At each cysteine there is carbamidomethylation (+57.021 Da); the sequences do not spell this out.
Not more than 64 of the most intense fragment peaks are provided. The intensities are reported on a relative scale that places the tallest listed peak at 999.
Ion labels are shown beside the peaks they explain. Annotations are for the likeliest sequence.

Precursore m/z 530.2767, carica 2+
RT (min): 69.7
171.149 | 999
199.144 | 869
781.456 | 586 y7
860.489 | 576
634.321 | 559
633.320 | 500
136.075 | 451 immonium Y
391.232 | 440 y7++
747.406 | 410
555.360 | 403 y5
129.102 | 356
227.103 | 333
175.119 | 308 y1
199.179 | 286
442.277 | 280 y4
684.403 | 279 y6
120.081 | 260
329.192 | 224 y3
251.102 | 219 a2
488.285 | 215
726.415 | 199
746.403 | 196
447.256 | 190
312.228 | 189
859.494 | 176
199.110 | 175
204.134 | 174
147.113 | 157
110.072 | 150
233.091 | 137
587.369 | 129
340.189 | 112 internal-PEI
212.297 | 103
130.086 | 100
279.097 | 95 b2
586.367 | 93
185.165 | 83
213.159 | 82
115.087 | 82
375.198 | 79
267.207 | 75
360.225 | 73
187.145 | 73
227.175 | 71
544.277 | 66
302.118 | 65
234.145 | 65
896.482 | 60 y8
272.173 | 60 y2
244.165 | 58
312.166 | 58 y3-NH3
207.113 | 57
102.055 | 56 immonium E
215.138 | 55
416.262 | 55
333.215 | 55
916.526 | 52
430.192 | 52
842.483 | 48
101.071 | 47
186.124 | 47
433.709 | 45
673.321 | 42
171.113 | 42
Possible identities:
- YDPEIIGPR	99%
Modified residues: none
Formula: C48H74N12O15
Monoisotopic mass: 1058.5397 Da
Precursor error: -0.8 ppm
Intensity explained: 29%
Backbone bonds with an ion: 8 of 8
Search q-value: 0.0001
Protein: Copper-transporting ATPase 1 (Atp7a, Q64430)
Protein positions: 599-607
Organism: Mus musculus
Measured neutral mass: 1058.539 Da
Order not fixed by the main ion series: none
Likely co-fragmented peptide: VVLIGESGVGK [z=2] - 147.113 = y1, 199.144 = b2, 204.134 = y2, 312.228 = b3, 360.225 = y4, 447.256 = y5, 633.320 = y7, 746.403 = y8, 859.494 = y9

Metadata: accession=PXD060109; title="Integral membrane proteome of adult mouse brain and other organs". Sampled organism(s): Mus musculus. Membrane preparations extracted with 100 mM Na2CO3 pH 11, pellets solubilized in ComplexioLyte91, short SDS-PAGE, in-gel tryptic digestion; nanoLC C18 reversed-phase, LTQ Orbitrap XL (also Q Exactive HF-X), label-free quantification. Sample details: genotype: wild type; material: intestine; extract: integral membrane fraction (carbonate-extracted); time: adult. The digesting enzyme was trypsin.